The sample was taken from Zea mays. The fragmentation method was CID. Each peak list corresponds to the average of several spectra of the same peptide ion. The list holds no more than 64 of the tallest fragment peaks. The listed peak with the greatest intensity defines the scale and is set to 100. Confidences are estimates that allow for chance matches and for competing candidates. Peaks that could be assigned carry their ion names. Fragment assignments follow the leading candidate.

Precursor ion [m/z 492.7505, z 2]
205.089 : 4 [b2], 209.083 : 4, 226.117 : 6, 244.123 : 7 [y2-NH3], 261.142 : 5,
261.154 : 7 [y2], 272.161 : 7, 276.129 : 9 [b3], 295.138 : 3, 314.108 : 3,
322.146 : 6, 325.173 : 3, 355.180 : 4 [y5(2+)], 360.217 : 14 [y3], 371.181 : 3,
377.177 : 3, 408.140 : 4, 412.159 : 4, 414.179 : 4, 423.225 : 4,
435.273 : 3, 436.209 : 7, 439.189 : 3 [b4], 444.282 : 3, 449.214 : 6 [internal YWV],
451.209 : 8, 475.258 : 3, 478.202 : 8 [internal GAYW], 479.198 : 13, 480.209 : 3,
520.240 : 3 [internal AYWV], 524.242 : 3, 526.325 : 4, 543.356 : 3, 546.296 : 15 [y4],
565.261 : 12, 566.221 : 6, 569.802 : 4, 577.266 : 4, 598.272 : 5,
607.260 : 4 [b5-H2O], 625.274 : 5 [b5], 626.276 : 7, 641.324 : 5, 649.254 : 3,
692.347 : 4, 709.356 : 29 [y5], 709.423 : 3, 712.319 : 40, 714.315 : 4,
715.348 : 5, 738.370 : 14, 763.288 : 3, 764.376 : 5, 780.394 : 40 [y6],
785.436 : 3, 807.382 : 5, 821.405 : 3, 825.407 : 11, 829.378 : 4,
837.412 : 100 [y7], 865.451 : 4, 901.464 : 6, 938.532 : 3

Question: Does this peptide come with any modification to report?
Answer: Negative.

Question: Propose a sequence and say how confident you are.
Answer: FGAYWVNK (confidence 0.99)